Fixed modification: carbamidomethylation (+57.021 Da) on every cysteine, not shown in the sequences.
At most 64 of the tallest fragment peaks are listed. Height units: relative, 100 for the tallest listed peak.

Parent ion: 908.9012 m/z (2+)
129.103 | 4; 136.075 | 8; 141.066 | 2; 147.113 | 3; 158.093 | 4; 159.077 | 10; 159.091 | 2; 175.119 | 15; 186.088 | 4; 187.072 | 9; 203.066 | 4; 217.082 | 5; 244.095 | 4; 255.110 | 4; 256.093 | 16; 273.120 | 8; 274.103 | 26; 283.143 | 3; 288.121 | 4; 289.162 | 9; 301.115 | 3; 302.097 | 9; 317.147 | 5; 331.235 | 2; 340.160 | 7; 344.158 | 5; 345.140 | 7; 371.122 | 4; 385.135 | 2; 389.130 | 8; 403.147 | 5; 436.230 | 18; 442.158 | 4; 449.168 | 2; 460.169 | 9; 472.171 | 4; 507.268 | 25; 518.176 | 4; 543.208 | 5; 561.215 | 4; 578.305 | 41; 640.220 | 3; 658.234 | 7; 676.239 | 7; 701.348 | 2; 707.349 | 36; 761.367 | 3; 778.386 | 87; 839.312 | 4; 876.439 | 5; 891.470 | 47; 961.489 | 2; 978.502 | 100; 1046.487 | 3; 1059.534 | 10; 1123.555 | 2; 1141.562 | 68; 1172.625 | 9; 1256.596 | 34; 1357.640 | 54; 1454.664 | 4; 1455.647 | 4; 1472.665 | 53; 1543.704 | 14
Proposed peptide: ESEQSN[+0.9840]YSM[+15.9949]HPVVHR
How sure: 45%
Not ruled out: ESQESN[+0.9840]YSM[+15.9949]HPVVHR (25%)
Observed mass: 1815.788 Da
Annotation for the first candidate:
* 978.502 = y8
* 1141.562 = y9
* 891.470 = y7
* 1256.596 = y10
* 175.119 = y1
* 460.169 = int EQSN[+0.9840]
* 136.075 = imm. Y
* 676.239 = b6
* 658.234 = b6-H2O
* 345.140 = int SEQ
* 543.208 = b5-H2O
* 217.082 = b2
* 1454.664 = y12-NH3
* 158.093 = y1-NH3
* 561.215 = b5
* 839.312 = b7
* 1123.555 = y9-H2O

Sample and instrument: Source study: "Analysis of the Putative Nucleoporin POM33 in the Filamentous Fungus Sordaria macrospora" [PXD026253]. Organism of origin: Sordaria macrospora. Mycelium grown 3 d in liquid BMM; anti-TagRFP-T immunoprecipitation on Protein G Dynabeads; SDS-PAGE, lanes cut into 4 pieces, tryptic in-gel digestion, C18 StageTips; nanoLC C18 94 min gradient, Q Exactive HF, top10 HCD DDA; MaxQuant LFQ. The sample: material: mycelium; medium: biomalt maize medium (BMM), liquid; time: 3 days growth; extract: anti-TagRFP-T pulldown, in-gel tryptic digest. Protein digestion was performed with trypsin. MS/MS acquired on Q Exactive HF. Fragment peaks have been charge-reduced to 1+ wherever their charge could be determined.